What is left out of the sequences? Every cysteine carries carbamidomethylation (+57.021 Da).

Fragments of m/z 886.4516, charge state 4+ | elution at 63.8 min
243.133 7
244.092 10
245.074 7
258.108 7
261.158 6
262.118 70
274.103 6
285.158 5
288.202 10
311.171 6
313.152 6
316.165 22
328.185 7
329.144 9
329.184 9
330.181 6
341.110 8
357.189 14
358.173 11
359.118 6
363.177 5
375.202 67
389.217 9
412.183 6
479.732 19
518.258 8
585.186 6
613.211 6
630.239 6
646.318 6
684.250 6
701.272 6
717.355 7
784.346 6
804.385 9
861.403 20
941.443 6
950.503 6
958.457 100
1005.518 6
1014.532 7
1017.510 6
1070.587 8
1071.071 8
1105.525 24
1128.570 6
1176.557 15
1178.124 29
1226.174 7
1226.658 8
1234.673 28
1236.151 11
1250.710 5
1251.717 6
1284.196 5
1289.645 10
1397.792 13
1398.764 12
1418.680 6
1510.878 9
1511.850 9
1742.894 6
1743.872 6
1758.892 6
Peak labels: 389.217 = y3 | 518.258 = y4 | 646.318 = y5 | 717.355 = y6 | 804.385 = y7 | 861.403 = y8 | 958.457 = y9 | 479.732 = y9(2+) | 1105.525 = y10 | 1176.557 = y11 | 1289.645 = y12 | 1418.680 = y13 | 1742.894 = y16 | 1070.587 = y19(2+) | 1178.124 = y21(2+) | 1234.673 = y22(2+) | 1284.196 = y23(2+) | 262.118 = b2 | 375.202 = b3 | 941.443 = y9-NH3 | 1005.518 = y18-NH3(2+) | 357.189 = b3-H2O | 358.173 = b3-NH3 | 243.133 = internal EL | 244.092 = internal AGD | 245.074 = internal DE | 258.108 = internal QE | 261.158 = internal FL | 311.171 = internal ISQ-H2O | 313.152 = internal PGSA | 316.165 = internal AFP | 329.144 = internal DNV | 329.184 = internal ISQ | 341.110 = internal EDN-H2O | 359.118 = internal EDN
Best candidate: NFLAGDEDNVISQIQRPVKELAFPGSAQEVDR - secure, 99%
PTMs: none
Chemical formula: C154H244N44O52
Error: -0.8 ppm
Explained intensity: 74%
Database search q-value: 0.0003
Observed mass: 3541.777 Da
Order taken from the database: N1-F2, A4-N9, S12-Q13, I14-R16, P17-K19, V30-R32

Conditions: Digestion: trypsin. Ion dissociation was performed by HCD.